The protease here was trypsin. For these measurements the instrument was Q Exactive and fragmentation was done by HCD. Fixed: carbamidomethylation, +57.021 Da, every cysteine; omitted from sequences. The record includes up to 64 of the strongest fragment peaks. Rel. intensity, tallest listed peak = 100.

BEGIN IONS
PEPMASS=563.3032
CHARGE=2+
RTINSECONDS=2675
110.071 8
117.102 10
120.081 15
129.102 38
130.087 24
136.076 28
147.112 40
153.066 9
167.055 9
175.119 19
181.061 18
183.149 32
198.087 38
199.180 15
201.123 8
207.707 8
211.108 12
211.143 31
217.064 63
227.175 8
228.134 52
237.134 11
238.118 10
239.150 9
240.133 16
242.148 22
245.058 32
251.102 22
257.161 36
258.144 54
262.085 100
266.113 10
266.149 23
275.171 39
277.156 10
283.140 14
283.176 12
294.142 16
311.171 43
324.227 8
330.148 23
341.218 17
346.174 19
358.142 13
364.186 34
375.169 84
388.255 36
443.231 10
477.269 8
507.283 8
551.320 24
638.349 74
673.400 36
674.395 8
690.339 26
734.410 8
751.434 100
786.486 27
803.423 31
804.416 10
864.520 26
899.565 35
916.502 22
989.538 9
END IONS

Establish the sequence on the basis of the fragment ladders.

Precursor (2+) at m/z 563.3032: neutral mass 1124.592 Da.

y series (read from the C-terminus; start 19.018, water plus a proton):
y1 147.112: +128.094 = K
y2 275.171: +128.059 = Q
y3 388.255: +113.084 = L/I
y4 551.320: +163.065 = Y
y5 638.349: +87.029 = S
y6 751.434: +113.085 = L/I
y7 864.520: +113.086 = L/I
Step from the last y ion to MH+: 261.08 = a gap that fits C(+57.02) + T, or M(+15.99) + N (order open)

The b ions, taken from the N-terminus, build up from a proton (1.007):
b2 262.085: +261.078 = a gap that fits C(+57.02) + T, or M(+15.99) + N (order open)
b3 375.169: +113.084 = L/I

The steps fix (261.078 Da)LLSYLQK, where a mass stands for residues that they leave open. Each L may be isoleucine.

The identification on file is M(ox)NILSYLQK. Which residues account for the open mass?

M(ox)N weighs 261.078, for the gap of 261.078.
Total: 1124.590 Da calculated, 1124.592 Da from the precursor.

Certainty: 99%
Labelled peaks:
262.09	b2
751.43	y6
375.17	b3
638.35	y5
258.14	y2-NH3
228.13	int NI
311.17	b3-CH4SO
147.11	y1
275.17	y2
129.10	y1-H2O
198.09	b2-CH4SO
257.16	y2-H2O
388.26	y3
364.19	int LSY
245.06	b2-NH3
136.08	imm(Y)
864.52	y7
130.09	y1-NH3
551.32	y4
242.15	int LQ
251.10	int SY
346.17	int LSY-H2O
341.22	int NIL
199.18	int IL-CO
358.14	b3-NH3
277.16	int YL
477.27	int ILSY
227.18	int IL
734.41	y6-NH3
201.12	int LS